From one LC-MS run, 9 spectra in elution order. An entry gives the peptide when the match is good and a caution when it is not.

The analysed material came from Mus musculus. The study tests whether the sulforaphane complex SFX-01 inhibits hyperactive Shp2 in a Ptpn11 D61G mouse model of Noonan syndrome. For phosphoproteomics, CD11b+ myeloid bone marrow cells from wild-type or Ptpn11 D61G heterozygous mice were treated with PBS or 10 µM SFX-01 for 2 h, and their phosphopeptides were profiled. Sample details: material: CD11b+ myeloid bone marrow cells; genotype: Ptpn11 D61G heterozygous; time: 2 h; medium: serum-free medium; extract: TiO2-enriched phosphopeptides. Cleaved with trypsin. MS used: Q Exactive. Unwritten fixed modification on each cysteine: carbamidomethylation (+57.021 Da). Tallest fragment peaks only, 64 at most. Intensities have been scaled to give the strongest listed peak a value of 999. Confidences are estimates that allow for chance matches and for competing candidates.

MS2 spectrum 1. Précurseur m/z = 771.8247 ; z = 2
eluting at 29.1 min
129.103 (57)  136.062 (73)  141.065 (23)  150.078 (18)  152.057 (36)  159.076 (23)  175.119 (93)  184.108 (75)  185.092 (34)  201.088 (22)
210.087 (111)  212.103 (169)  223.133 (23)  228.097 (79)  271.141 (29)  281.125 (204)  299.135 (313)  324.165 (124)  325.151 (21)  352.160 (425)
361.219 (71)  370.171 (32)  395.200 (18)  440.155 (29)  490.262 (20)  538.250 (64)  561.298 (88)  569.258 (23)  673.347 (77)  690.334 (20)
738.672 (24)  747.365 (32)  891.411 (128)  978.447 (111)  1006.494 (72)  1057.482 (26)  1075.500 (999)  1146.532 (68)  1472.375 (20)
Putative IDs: {"ASS(ph)AAPSGSGEAESVR": "highly likely", "AS(ph)SAAPSGSGEAESVR": "less likely"}
Protein match: Pantothenate kinase 2, mitochondrial (Pank2, Q7M753) | Precursor neutral mass: 1541.635 Da
Fragment ions under the best match:
129.103 (57)(unknown)  136.062 (73)(unknown)  141.065 (23)(b2-H2O)  150.078 (18)(unknown)  152.057 (36)(unknown)  159.076 (23)(b2)  175.119 (93)(y1)  184.108 (75)(unknown)  185.092 (34)(internal PS)  201.088 (22)(internal EA)
210.087 (111)(unknown)  212.103 (169)(unknown)  223.133 (23)(unknown)  228.097 (79)(b3-H3PO4)  271.141 (29)(unknown)  281.125 (204)(unknown)  299.135 (313)(b4-H3PO4)  324.165 (124)(unknown)  325.151 (21)(unknown)  352.160 (425)(unknown)
361.219 (71)(y3)  370.171 (32)(b5-H3PO4)  395.200 (18)(unknown)  440.155 (29)(unknown)  490.262 (20)(y4)  538.250 (64)(y11^2)  561.298 (88)(y5)  569.258 (23)(unknown)  673.347 (77)(unknown)  690.334 (20)(y6)
738.672 (24)(unknown)  747.365 (32)(y7)  891.411 (128)(y9)  978.447 (111)(y10)  1006.494 (72)(unknown)  1057.482 (26)(y11-H2O)  1075.500 (999)(y11)  1146.532 (68)(y12)  1472.375 (20)(unknown)

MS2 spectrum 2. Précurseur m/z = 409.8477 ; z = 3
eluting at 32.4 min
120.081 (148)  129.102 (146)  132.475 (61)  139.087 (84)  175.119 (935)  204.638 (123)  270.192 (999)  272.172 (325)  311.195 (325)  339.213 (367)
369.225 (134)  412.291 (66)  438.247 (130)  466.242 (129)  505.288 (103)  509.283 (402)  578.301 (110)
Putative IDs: {"RLS(ph)PSAS(ph)PPR": "highly likely"}
Protein match: Serine/arginine repetitive matrix protein 1 (Srrm1, Q52KI8) | Precursor neutral mass: 1226.521 Da
Fragment ions:
120.081 (148)(unknown)  129.102 (146)(unknown)  132.475 (61)(unknown)  139.087 (84)(unknown)  175.119 (935)(y1)  204.638 (123)(unknown)  270.192 (999)(b2)  272.172 (325)(y2)  311.195 (325)(unknown)  339.213 (367)(b3-H3PO4)
369.225 (134)(y3)  412.291 (66)(unknown)  438.247 (130)(y4-H3PO4)  466.242 (129)(unknown)  505.288 (103)(unknown)  509.283 (402)(y5-H3PO4)  578.301 (110)(unknown)

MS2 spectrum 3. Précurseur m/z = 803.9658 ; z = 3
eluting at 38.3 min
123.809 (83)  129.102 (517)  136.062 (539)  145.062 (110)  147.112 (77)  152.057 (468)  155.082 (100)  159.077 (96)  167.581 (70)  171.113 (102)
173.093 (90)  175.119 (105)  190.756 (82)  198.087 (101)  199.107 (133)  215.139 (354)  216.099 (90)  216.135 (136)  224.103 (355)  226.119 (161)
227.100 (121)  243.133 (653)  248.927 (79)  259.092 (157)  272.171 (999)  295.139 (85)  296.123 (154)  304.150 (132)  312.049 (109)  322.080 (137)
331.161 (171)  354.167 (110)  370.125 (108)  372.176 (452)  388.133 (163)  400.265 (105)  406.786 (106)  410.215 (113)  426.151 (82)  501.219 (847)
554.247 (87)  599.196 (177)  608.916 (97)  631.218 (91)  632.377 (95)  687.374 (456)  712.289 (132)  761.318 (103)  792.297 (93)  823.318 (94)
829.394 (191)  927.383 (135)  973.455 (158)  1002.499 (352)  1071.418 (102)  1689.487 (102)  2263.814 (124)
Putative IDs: {"ASGSGSCNAPGS(ph)PEGSSQLCS(ph)PR": "highly likely"}
Protein match: Bridging integrator 2 (Bin2, D3Z6Q9) | Precursor neutral mass: 2408.876 Da
Fragment ions:
123.809 (83)(unknown)  129.102 (517)(unknown)  136.062 (539)(unknown)  145.062 (110)(unknown)  147.112 (77)(unknown)  152.057 (468)(unknown)  155.082 (100)(unknown)  159.077 (96)(b2)  167.581 (70)(unknown)  171.113 (102)(unknown)
173.093 (90)(unknown)  175.119 (105)(y1)  190.756 (82)(unknown)  198.087 (101)(b3-H2O)  199.107 (133)(unknown)  215.139 (354)(unknown)  216.099 (90)(b3)  216.135 (136)(unknown)  224.103 (355)(unknown)  226.119 (161)(internal APG)
227.100 (121)(unknown)  243.133 (653)(unknown)  248.927 (79)(unknown)  259.092 (157)(unknown)  272.171 (999)(y2)  295.139 (85)(unknown)  296.123 (154)(unknown)  304.150 (132)(unknown)  312.049 (109)(unknown)  322.080 (137)(internal PGS(ph))
331.161 (171)(unknown)  354.167 (110)(unknown)  370.125 (108)(unknown)  372.176 (452)(unknown)  388.133 (163)(unknown)  400.265 (105)(unknown)  406.786 (106)(unknown)  410.215 (113)(unknown)  426.151 (82)(unknown)  501.219 (847)(y4-H3PO4)
554.247 (87)(unknown)  599.196 (177)(y4)  608.916 (97)(unknown)  631.218 (91)(unknown)  632.377 (95)(unknown)  687.374 (456)(unknown)  712.289 (132)(y5)  761.318 (103)(unknown)  792.297 (93)(b9)  823.318 (94)(y6-NH3)
829.394 (191)(y7-H3PO4)  927.383 (135)(y7)  973.455 (158)(y9-H3PO4)  1002.499 (352)(unknown)  1071.418 (102)(y9)  1689.487 (102)(unknown)  2263.814 (124)(unknown)

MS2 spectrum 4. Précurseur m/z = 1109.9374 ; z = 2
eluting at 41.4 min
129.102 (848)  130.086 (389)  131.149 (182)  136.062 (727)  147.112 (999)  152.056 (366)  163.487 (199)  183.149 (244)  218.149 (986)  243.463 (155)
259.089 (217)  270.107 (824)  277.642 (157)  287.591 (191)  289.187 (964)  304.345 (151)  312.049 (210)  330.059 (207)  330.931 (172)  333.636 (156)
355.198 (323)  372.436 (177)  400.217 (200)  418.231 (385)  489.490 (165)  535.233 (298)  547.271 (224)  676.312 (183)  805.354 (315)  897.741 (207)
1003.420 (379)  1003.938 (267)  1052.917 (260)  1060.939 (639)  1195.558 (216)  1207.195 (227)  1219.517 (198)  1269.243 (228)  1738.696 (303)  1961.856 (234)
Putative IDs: {"DGPLGEDS(ph)ERYDEEEEAAK": "almost certain"}
Protein match: Glycogen [starch] synthase, muscle (Gys1, Q9Z1E4) | Precursor neutral mass: 2217.860 Da
Fragment ions:
129.102 (848)(y1-H2O)  130.086 (389)(y1-NH3)  131.149 (182)(unknown)  136.062 (727)(unknown)  147.112 (999)(y1)  152.056 (366)(unknown)  163.487 (199)(unknown)  183.149 (244)(unknown)  218.149 (986)(y2)  243.463 (155)(unknown)
259.089 (217)(internal EE)  270.107 (824)(b3)  277.642 (157)(unknown)  287.591 (191)(unknown)  289.187 (964)(y3)  304.345 (151)(unknown)  312.049 (210)(unknown)  330.059 (207)(unknown)  330.931 (172)(unknown)  333.636 (156)(unknown)
355.198 (323)(unknown)  372.436 (177)(unknown)  400.217 (200)(y4-H2O)  418.231 (385)(y4)  489.490 (165)(unknown)  535.233 (298)(unknown)  547.271 (224)(y5)  676.312 (183)(y6)  805.354 (315)(y7)  897.741 (207)(unknown)
1003.420 (379)(unknown)  1003.938 (267)(unknown)  1052.917 (260)(unknown)  1060.939 (639)(precursor-H3PO4^2)  1195.558 (216)(unknown)  1207.195 (227)(unknown)  1219.517 (198)(unknown)  1269.243 (228)(unknown)  1738.696 (303)(y15-H3PO4)  1961.856 (234)(unknown)

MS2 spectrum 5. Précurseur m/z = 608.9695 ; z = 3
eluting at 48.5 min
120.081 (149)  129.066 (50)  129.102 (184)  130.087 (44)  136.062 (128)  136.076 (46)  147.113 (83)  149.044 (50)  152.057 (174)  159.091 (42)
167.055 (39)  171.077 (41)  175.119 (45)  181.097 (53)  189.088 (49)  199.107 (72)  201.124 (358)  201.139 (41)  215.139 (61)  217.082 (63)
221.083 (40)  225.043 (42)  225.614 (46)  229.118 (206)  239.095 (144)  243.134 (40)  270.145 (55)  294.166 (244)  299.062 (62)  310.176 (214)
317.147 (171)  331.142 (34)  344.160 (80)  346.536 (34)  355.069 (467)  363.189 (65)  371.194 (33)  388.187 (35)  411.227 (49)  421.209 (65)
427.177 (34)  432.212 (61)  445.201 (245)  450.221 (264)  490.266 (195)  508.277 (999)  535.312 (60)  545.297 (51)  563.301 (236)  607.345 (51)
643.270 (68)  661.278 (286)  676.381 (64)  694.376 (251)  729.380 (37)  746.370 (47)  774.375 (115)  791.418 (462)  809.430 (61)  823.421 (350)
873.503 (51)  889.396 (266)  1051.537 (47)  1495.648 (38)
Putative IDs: {"RHS(ph)SLIDIESVPTYK": "highly likely", "RHSS(ph)LIDIESVPTYK": "less likely"}
Protein match: RAS guanyl-releasing protein 2 (Rasgrp2, Q9QUG9) | Precursor neutral mass: 1823.887 Da
Fragment ions under the best match:
120.081 (149)(unknown)  129.066 (50)(unknown)  129.102 (184)(y1-H2O)  130.087 (44)(y1-NH3)  136.062 (128)(unknown)  136.076 (46)(Imm-Y)  147.113 (83)(y1)  149.044 (50)(unknown)  152.057 (174)(unknown)  159.091 (42)(unknown)
167.055 (39)(unknown)  171.077 (41)(unknown)  175.119 (45)(unknown)  181.097 (53)(internal PT-H2O)  189.088 (49)(internal ES-CO)  199.107 (72)(internal PT)  201.124 (358)(internal SL)  201.139 (41)(unknown)  215.139 (61)(internal IE-CO)  217.082 (63)(internal ES)
221.083 (40)(unknown)  225.043 (42)(unknown)  225.614 (46)(b4-H3PO4^2)  229.118 (206)(internal ID)  239.095 (144)(unknown)  243.134 (40)(internal IE)  270.145 (55)(unknown)  294.166 (244)(b2)  299.062 (62)(unknown)  310.176 (214)(y2)
317.147 (171)(unknown)  331.142 (34)(b5^2)  344.160 (80)(unknown)  346.536 (34)(unknown)  355.069 (467)(unknown)  363.189 (65)(b3-H3PO4)  371.194 (33)(unknown)  388.187 (35)(unknown)  411.227 (49)(y3)  421.209 (65)(unknown)
427.177 (34)(unknown)  432.212 (61)(unknown)  445.201 (245)(b7^2)  450.221 (264)(b4-H3PO4)  490.266 (195)(y4-H2O)  508.277 (999)(y4)  535.312 (60)(unknown)  545.297 (51)(unknown)  563.301 (236)(b5-H3PO4)  607.345 (51)(y5)
643.270 (68)(b5-H2O)  661.278 (286)(b5)  676.381 (64)(b6-H3PO4)  694.376 (251)(y6)  729.380 (37)(unknown)  746.370 (47)(a6)  774.375 (115)(b6)  791.418 (462)(b7-H3PO4)  809.430 (61)(unknown)  823.421 (350)(y7)
873.503 (51)(unknown)  889.396 (266)(b7)  1051.537 (47)(y9)  1495.648 (38)(unknown)

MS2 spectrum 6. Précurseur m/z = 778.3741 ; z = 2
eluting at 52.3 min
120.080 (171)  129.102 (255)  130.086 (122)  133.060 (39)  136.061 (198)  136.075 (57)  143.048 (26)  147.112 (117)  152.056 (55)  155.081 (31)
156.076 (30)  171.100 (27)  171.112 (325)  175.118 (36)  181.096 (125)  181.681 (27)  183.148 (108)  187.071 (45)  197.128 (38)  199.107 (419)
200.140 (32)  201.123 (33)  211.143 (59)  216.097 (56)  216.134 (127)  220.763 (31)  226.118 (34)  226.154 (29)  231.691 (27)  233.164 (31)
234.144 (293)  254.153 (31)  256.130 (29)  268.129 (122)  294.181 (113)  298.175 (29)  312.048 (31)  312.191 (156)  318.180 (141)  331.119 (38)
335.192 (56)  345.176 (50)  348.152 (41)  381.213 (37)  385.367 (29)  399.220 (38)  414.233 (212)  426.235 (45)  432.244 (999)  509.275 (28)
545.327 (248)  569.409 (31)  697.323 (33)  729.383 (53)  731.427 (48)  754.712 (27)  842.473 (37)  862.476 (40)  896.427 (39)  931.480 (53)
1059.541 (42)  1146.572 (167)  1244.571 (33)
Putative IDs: {"TPLSQS(ph)MSVLPTSK": "almost certain"}
Protein match: Rab11 family-interacting protein 1 (Rab11fip1, Q9D620) | Precursor neutral mass: 1554.734 Da
Fragment ions:
120.080 (171)(unknown)  129.102 (255)(y1-H2O)  130.086 (122)(y1-NH3)  133.060 (39)(unknown)  136.061 (198)(unknown)  136.075 (57)(unknown)  143.048 (26)(unknown)  147.112 (117)(y1)  152.056 (55)(unknown)  155.081 (31)(unknown)
156.076 (30)(unknown)  171.100 (27)(unknown)  171.112 (325)(a2)  175.118 (36)(unknown)  181.096 (125)(b2-H2O)  181.681 (27)(unknown)  183.148 (108)(internal PL-CO)  187.071 (45)(unknown)  197.128 (38)(unknown)  199.107 (419)(b2)
200.140 (32)(unknown)  201.123 (33)(internal LS)  211.143 (59)(internal PL)  216.097 (56)(internal SQ)  216.134 (127)(y2-H2O)  220.763 (31)(unknown)  226.118 (34)(unknown)  226.154 (29)(unknown)  231.691 (27)(unknown)  233.164 (31)(unknown)
234.144 (293)(y2)  254.153 (31)(unknown)  256.130 (29)(unknown)  268.129 (122)(unknown)  294.181 (113)(b3-H2O)  298.175 (29)(internal PLS)  312.048 (31)(unknown)  312.191 (156)(b3)  318.180 (141)(unknown)  331.119 (38)(unknown)
335.192 (56)(y3)  345.176 (50)(unknown)  348.152 (41)(unknown)  381.213 (37)(b4-H2O)  385.367 (29)(unknown)  399.220 (38)(b4)  414.233 (212)(y4-H2O)  426.235 (45)(internal PLSQ)  432.244 (999)(y4)  509.275 (28)(b5-H2O)
545.327 (248)(y5)  569.409 (31)(unknown)  697.323 (33)(unknown)  729.383 (53)(precursor-H3PO4^2)  731.427 (48)(y7)  754.712 (27)(unknown)  842.473 (37)(unknown)  862.476 (40)(y8)  896.427 (39)(unknown)  931.480 (53)(unknown)
1059.541 (42)(y10-H3PO4)  1146.572 (167)(y11-H3PO4)  1244.571 (33)(unknown)

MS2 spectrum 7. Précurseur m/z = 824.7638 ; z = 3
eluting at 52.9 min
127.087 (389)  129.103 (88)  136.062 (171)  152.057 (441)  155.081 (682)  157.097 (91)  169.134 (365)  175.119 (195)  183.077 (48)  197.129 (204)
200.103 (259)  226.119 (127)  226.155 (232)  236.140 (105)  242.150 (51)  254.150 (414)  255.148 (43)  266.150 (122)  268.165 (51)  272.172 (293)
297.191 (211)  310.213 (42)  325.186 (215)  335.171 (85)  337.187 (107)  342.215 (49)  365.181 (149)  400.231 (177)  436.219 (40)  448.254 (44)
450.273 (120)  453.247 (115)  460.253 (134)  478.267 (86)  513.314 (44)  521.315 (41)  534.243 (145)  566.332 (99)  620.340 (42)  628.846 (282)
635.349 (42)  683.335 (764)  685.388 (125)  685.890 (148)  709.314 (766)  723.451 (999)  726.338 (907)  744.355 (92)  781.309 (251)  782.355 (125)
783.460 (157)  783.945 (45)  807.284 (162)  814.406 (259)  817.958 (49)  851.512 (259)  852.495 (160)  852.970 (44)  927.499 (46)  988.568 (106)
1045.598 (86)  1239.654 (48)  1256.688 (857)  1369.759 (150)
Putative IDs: {"GPVAQLSSS(ph)PVLPNGHQPLLQPR": "highly likely"}
Protein match: WASH complex subunit 2 (Washc2, Q6PGL7) | Precursor neutral mass: 2471.270 Da
Fragment ions:
127.087 (389)(a2)  129.103 (88)(unknown)  136.062 (171)(unknown)  152.057 (441)(unknown)  155.081 (682)(b2)  157.097 (91)(unknown)  169.134 (365)(internal PV-CO)  175.119 (195)(y1)  183.077 (48)(unknown)  197.129 (204)(internal PV)
200.103 (259)(internal AQ)  226.119 (127)(internal QP)  226.155 (232)(a3)  236.140 (105)(b3-H2O)  242.150 (51)(internal QL)  254.150 (414)(b3)  255.148 (43)(y2-NH3)  266.150 (122)(unknown)  268.165 (51)(internal PVA)  272.172 (293)(y2)
297.191 (211)(a4)  310.213 (42)(internal PVL)  325.186 (215)(b4)  335.171 (85)(unknown)  337.187 (107)(unknown)  342.215 (49)(unknown)  365.181 (149)(unknown)  400.231 (177)(y3)  436.219 (40)(b5-NH3)  448.254 (44)(unknown)
450.273 (120)(unknown)  453.247 (115)(b5)  460.253 (134)(unknown)  478.267 (86)(unknown)  513.314 (44)(y4)  521.315 (41)(unknown)  534.243 (145)(internal PNGHQ)  566.332 (99)(b6)  620.340 (42)(unknown)  628.846 (282)(y11^2)
635.349 (42)(b7-H2O)  683.335 (764)(unknown)  685.388 (125)(y12^2)  685.890 (148)(y12^2 iso1)  709.314 (766)(unknown)  723.451 (999)(y6)  726.338 (907)(unknown)  744.355 (92)(unknown)  781.309 (251)(unknown)  782.355 (125)(unknown)
783.460 (157)(unknown)  783.945 (45)(unknown)  807.284 (162)(unknown)  814.406 (259)(unknown)  817.958 (49)(y15-H3PO4^2)  851.512 (259)(y7)  852.495 (160)(unknown)  852.970 (44)(unknown)  927.499 (46)(unknown)  988.568 (106)(y8)
1045.598 (86)(y9)  1239.654 (48)(y11-NH3)  1256.688 (857)(y11)  1369.759 (150)(y12)

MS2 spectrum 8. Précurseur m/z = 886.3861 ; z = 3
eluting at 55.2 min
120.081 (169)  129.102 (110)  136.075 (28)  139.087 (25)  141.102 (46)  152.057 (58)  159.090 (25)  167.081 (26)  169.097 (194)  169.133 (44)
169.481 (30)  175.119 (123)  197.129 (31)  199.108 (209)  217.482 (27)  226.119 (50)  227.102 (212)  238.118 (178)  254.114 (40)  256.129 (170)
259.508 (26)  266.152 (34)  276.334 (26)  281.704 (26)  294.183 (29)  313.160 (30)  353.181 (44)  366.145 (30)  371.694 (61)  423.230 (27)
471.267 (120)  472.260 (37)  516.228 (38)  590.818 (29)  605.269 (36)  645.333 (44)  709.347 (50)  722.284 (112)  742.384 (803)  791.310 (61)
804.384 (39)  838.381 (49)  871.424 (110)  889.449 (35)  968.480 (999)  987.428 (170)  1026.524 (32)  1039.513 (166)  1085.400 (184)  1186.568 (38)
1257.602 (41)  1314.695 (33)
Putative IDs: {"SRS(ph)PVDS(ph)PVPASMFAPEPSSPGAAR": "more likely than not", "S(ph)RSPVDS(ph)PVPASMFAPEPSSPGAAR": "less likely"}
Protein match: GTP-binding protein 1 (Gtpbp1, O08582) | Precursor neutral mass: 2656.136 Da
Fragment ions under the best match:
120.081 (169)(Imm-F)  129.102 (110)(unknown)  136.075 (28)(unknown)  139.087 (25)(unknown)  141.102 (46)(internal PA-CO)  152.057 (58)(unknown)  159.090 (25)(unknown)  167.081 (26)(unknown)  169.097 (194)(internal PA)  169.133 (44)(internal PV-CO)
169.481 (30)(unknown)  175.119 (123)(y1)  197.129 (31)(internal PV)  199.108 (209)(internal PE-CO)  217.482 (27)(unknown)  226.119 (50)(internal PGA)  227.102 (212)(internal PE)  238.118 (178)(internal PAS-H2O)  254.114 (40)(unknown)  256.129 (170)(internal PAS)
259.508 (26)(unknown)  266.152 (34)(unknown)  276.334 (26)(unknown)  281.704 (26)(unknown)  294.183 (29)(internal PVP)  313.160 (30)(b3-H3PO4)  353.181 (44)(unknown)  366.145 (30)(internal SMF)  371.694 (61)(y8^2)  423.230 (27)(unknown)
471.267 (120)(y5)  472.260 (37)(unknown)  516.228 (38)(unknown)  590.818 (29)(unknown)  605.269 (36)(internal PASMFA)  645.333 (44)(y7)  709.347 (50)(unknown)  722.284 (112)(b6)  742.384 (803)(y8)  791.310 (61)(b7-H3PO4)
804.384 (39)(unknown)  838.381 (49)(unknown)  871.424 (110)(y9)  889.449 (35)(unknown)  968.480 (999)(y10)  987.428 (170)(b9-H3PO4)  1026.524 (32)(unknown)  1039.513 (166)(y11)  1085.400 (184)(b9)  1186.568 (38)(y12)
1257.602 (41)(unknown)  1314.695 (33)(unknown)

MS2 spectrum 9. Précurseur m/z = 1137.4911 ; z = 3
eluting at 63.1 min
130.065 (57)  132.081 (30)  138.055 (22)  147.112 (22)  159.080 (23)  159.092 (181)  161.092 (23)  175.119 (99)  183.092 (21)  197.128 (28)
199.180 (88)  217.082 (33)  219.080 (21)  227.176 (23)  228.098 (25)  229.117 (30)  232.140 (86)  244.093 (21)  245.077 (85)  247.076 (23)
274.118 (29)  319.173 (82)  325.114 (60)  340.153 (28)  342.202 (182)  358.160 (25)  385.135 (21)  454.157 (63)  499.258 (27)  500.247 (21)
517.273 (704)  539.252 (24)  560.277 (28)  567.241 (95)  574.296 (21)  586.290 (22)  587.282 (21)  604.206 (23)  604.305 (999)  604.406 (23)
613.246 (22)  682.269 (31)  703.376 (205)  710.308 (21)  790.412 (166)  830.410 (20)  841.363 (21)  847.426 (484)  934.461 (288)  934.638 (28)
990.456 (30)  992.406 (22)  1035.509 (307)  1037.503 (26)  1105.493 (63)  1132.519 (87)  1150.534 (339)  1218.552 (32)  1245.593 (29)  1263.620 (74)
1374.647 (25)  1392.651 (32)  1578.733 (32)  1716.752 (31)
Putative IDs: {"LLDMSSSQQDLSS(ph)WSSADELDTSGSVSPTSGR": "less likely", "LLDMSSSQQDLSSWSS(ph)ADELDTSGSVSPTSGR": "less likely", "LLDMSSSQQDLSSWS(ph)SADELDTSGSVSPTSGR": "less likely", "LLDMSSSQQDLS(ph)SWSSADELDTSGSVSPTSGR": "less likely"}
Protein match: Nesprin-1 (Syne1, Q6ZWR6) | Precursor neutral mass: 3409.451 Da
Fragment ions under the best match:
130.065 (57)(unknown)  132.081 (30)(unknown)  138.055 (22)(unknown)  147.112 (22)(unknown)  159.080 (23)(unknown)  159.092 (181)(Imm-W)  161.092 (23)(unknown)  175.119 (99)(y1)  183.092 (21)(unknown)  197.128 (28)(unknown)
199.180 (88)(a2)  217.082 (33)(internal DT)  219.080 (21)(internal MS)  227.176 (23)(b2)  228.098 (25)(unknown)  229.117 (30)(internal LD)  232.140 (86)(y2)  244.093 (21)(internal QD)  245.077 (85)(internal DE)  247.076 (23)(internal DM)
274.118 (29)(internal WS)  319.173 (82)(y3)  325.114 (60)(unknown)  340.153 (28)(internal DEL-H2O)  342.202 (182)(b3)  358.160 (25)(internal DEL)  385.135 (21)(unknown)  454.157 (63)(unknown)  499.258 (27)(y5-H2O)  500.247 (21)(y5-NH3)
517.273 (704)(y5)  539.252 (24)(unknown)  560.277 (28)(b5)  567.241 (95)(unknown)  574.296 (21)(unknown)  586.290 (22)(y6-H2O)  587.282 (21)(y6-NH3)  604.206 (23)(unknown)  604.305 (999)(y6)  604.406 (23)(unknown)
613.246 (22)(unknown)  682.269 (31)(unknown)  703.376 (205)(y7)  710.308 (21)(unknown)  790.412 (166)(y8)  830.410 (20)(y9-NH3)  841.363 (21)(unknown)  847.426 (484)(y9)  934.461 (288)(y10)  934.638 (28)(unknown)
990.456 (30)(b9)  992.406 (22)(unknown)  1035.509 (307)(y11)  1037.503 (26)(unknown)  1105.493 (63)(b10)  1132.519 (87)(y12-H2O)  1150.534 (339)(y12)  1218.552 (32)(unknown)  1245.593 (29)(unknown)  1263.620 (74)(y13)
1374.647 (25)(unknown)  1392.651 (32)(y14)  1578.733 (32)(y16)  1716.752 (31)(unknown)